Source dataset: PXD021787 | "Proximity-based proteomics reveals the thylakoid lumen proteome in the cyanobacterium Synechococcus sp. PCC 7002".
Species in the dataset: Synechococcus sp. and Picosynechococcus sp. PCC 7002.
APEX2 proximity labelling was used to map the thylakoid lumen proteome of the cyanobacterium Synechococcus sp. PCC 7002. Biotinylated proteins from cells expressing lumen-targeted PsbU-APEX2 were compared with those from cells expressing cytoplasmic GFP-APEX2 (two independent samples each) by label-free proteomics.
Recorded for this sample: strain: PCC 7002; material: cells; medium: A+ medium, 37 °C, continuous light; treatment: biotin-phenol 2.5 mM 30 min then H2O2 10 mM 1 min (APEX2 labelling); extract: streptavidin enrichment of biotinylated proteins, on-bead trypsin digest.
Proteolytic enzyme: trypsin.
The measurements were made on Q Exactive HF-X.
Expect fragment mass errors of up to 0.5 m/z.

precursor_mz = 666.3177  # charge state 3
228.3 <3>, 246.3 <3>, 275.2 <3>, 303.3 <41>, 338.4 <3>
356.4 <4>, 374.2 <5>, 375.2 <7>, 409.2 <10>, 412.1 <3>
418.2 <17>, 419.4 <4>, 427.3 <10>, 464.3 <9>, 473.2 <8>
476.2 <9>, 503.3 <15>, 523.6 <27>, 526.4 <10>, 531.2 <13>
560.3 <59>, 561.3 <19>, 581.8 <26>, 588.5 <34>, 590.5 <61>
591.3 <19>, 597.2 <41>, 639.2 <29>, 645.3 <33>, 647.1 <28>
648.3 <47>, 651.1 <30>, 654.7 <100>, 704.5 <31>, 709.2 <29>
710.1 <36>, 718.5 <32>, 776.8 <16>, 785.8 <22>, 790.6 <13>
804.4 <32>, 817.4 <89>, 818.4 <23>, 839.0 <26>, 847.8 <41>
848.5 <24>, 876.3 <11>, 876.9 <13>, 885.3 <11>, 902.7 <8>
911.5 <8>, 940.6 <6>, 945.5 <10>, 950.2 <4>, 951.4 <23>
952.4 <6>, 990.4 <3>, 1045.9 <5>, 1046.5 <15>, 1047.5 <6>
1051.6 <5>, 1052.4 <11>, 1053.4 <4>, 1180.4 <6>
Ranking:
* VKQAYDVM[+15.9949]TQN[+0.9840]GNLDQR [98%]
PTMs: oxidation on M8 and deamidation on N11
Chemical formula: C82H133N25O31S
Mass error: -0.4 ppm
Explained intensity: 56%
Bond coverage: 14 of 16
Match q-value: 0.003
Observed mass: 1995.931 Da
Matched peaks:
  228.3 b2
  303.3 y2
  356.4 b3
  409.2 b4-H2O or y7++
  418.2 y3
  419.4 y3 isotope
  427.3 b4
  464.3 y8-H2O++
  473.2 y8++
  476.2 b8++
  523.6 y9++
  531.2 y4
  581.8 b10-H2O++
  591.3 b10++
  597.2 y10++
  645.3 y5
  647.1 y11++
  648.3 b11++
  704.5 y12++
  785.8 y13++
  790.6 b14++
  804.4 b7
  817.4 y7
  818.4 y7 isotope
  839.0 b15-H2O++
  847.8 b15++
  885.3 y15++
  940.6 y16-H2O++
  945.5 y8
  951.4 b8
  952.4 b8 isotope
  1046.5 y9
  1047.5 y9 isotope
  1052.4 b9
  1053.4 b9 isotope
  1180.4 b10